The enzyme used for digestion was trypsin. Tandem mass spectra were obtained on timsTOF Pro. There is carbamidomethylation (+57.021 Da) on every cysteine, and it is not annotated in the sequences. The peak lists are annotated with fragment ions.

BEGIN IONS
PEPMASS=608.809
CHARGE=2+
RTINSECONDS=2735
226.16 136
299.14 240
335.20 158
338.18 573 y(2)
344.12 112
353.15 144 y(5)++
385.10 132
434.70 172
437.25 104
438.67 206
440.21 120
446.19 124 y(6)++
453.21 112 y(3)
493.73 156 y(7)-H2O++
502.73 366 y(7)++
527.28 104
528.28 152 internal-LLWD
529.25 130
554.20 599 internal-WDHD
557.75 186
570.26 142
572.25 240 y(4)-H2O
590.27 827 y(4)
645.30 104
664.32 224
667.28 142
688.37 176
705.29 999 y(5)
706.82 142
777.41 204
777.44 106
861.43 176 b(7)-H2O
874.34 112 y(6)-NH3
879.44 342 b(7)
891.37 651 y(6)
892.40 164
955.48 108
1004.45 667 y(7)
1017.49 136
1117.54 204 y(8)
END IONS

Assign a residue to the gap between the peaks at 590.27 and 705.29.
Taking the difference yields 115.02, in agreement with aspartate (D), residue mass 115.03.

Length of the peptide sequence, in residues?
The peptide has 9 residues.

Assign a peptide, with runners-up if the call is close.
VLLWDHDYR, 0.99

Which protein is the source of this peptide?
Echinoderm microtubule-associated protein-like 2 isoform X1 (LOC113114834, A0A6P6QZ19, Carassius auratus), residues 474 to 482; the same sequence is also encoded elsewhere (other genes: 11).